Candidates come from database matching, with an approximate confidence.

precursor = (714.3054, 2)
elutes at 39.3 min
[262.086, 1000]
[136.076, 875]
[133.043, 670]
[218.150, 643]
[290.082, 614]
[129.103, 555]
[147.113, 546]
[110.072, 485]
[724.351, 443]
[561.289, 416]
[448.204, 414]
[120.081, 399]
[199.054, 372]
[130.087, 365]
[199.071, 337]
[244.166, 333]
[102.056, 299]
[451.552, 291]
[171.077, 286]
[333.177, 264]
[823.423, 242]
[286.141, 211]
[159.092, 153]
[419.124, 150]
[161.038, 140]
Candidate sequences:
1. C(cam)EEDAVYLDDAK	very high, 99%
Formula: C59H90N14O25S; Mass error: +2.8 ppm; Matched intensity: 73%; Bonds covered: 9 of 11; Organism: Equus caballus; Observed mass: 1426.596 Da
Peak identities:
| m/z | ion |
|---|---|
| 102.056 | imm. E |
| 129.103 | y1-H2O |
| 130.087 | y1-NH3 |
| 133.043 | a1 |
| 136.076 | imm. Y |
| 147.113 | y1 |
| 218.150 | y2 |
| 262.086 | a2 |
| 286.141 | internal-DAV |
| 290.082 | b2 |
| 333.177 | y3 |
| 419.124 | b3 |
| 448.204 | y4 |
| 561.289 | y5 |
| 724.351 | y6 |
| 823.423 | y7 |

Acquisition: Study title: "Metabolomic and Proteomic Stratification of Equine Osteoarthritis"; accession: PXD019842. Species sampled: Equus caballus. Conditions of this sample: material: synovial fluid; extract: ProteoMiner depleted. The digest was prepared with trypsin. Which instrument? Q Exactive.